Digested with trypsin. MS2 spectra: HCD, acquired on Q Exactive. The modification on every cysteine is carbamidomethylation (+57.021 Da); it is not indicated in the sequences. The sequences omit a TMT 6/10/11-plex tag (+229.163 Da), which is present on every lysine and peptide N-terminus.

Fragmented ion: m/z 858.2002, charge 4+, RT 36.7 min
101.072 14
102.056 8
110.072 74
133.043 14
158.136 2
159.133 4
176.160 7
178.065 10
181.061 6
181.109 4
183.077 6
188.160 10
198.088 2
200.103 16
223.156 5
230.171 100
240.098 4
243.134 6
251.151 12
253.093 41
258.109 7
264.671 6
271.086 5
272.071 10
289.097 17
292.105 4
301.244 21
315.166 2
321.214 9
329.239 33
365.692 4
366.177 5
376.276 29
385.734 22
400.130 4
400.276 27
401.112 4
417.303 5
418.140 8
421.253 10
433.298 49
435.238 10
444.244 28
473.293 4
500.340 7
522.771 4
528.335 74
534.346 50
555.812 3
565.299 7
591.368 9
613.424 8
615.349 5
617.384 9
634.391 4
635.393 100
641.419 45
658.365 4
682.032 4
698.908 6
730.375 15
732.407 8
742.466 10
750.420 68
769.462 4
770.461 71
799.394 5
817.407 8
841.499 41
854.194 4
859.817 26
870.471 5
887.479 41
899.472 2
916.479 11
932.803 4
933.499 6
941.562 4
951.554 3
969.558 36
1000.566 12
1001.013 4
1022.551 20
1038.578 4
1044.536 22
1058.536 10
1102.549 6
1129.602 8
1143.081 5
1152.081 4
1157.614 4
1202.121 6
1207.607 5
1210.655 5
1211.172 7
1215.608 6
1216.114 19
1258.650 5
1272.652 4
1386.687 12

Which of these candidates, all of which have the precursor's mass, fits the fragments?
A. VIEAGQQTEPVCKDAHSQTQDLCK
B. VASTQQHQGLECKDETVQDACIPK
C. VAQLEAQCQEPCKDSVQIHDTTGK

Candidate C: VAQLEAQCQEPCKDSVQIHDTTGK. Matched b and y ions by option: 2 for A, 3 for B and 21 for C.

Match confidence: 0.99
Assigned peaks: Imm-Q 101.072, Imm-E 102.056, Imm-H 110.072, Imm-C(cam) 133.043, internal AQ 200.103, internal IH-CO 223.156, whole tag 230.171, internal QE-H2O 240.098, internal LE 243.134, internal IH 251.151, internal HD 253.093, internal QE 258.109, internal QC 289.097, a1 301.244, internal SVQ 315.166, b1 329.239, internal IHD 366.177, y1 376.276, internal CQE-H2O 400.130, b2 400.276, internal CQE 418.140, y2 433.298, y6-H2O²⁺ 435.238, y6²⁺ 444.244, internal KD 473.293, a3 500.340, b3 528.335, y3 534.346, y8-H2O²⁺ 555.812, a4 613.424, internal PCK 615.349, y4-H2O 617.384, y4 635.393, b4 641.419, y14³⁺ 682.032, internal PCKD 730.375, y5-H2O 732.407, a5 742.466, y5 750.420, b5 770.461, internal PCKDS 817.407, b6 841.499, y6 887.479, internal PCKDSV 916.479, a7 941.562, b7-H2O 951.554, b7 969.558, y7 1000.566, b13²⁺ 1001.013, y14²⁺ 1022.551, b14²⁺ 1058.536, y9-NH3 1210.655, b17²⁺ 1215.608, b10 1386.687